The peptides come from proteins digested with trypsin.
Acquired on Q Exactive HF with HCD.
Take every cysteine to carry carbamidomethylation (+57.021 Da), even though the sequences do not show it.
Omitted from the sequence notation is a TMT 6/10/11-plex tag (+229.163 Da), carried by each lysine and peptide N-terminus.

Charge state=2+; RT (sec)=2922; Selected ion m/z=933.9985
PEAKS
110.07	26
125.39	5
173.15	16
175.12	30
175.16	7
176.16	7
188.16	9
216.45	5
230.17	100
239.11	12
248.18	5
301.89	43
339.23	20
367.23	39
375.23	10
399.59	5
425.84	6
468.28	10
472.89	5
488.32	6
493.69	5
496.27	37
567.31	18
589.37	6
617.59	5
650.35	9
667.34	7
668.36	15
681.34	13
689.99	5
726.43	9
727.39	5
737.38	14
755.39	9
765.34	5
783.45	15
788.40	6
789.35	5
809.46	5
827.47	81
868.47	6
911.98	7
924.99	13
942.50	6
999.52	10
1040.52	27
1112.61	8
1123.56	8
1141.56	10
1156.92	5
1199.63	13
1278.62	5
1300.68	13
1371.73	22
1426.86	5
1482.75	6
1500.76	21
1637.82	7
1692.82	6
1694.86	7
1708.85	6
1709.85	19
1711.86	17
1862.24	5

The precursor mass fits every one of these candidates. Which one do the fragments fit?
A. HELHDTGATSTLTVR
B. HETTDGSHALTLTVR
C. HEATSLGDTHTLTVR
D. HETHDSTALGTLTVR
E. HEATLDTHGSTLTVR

Candidate C.

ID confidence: almost certain
Assignments: 110.07 [immonium H]; 175.12 [y1]; 230.17 [intact tag]; 239.11 [internal-TH]; 339.23 [a1]; 367.23 [b1]; 375.23 [y3]; 468.28 [a2]; 488.32 [y4]; 496.27 [b2]; 567.31 [b3]; 589.37 [y5]; 650.35 [b4-H2O]; 668.36 [b4]; 681.34 [b11-H2O++]; 726.43 [y6]; 727.39 [a5]; 737.38 [b5-H2O]; 755.39 [b5]; 788.40 [b13-H2O++]; 809.46 [y7-H2O]; 827.47 [y7]; 868.47 [b6]; 924.99 [p-H2O++]; 942.50 [y8]; 999.52 [y9]; 1040.52 [b8]; 1112.61 [y10]; 1123.56 [b9-H2O]; 1141.56 [b9]; 1199.63 [y11]; 1278.62 [b10]; 1300.68 [y12]; 1371.73 [y13]; 1482.75 [y14-H2O]; 1500.76 [y14]